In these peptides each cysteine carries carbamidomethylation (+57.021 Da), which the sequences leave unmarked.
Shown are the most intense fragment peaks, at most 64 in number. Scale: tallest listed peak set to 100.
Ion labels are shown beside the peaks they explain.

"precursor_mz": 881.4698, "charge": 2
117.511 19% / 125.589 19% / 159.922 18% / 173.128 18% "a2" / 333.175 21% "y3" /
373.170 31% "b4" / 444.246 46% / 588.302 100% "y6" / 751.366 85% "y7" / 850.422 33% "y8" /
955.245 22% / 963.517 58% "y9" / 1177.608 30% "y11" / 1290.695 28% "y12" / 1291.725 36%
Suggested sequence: VTDGVLDVIVYPSAADK (99%)
Modifications: none; Formula: C79H128N18O27; Precursor mass error: +3.1 ppm; Intensity explained: 72%; Species: Danio rerio; Measured neutral mass: 1760.925 Da

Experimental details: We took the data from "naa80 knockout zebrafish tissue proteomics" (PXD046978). The sample under study is from Danio rerio. Recorded for this sample: material: gut; genotype: wild type. Digested with trypsin. Instrument: Orbitrap Exploris 480, HCD.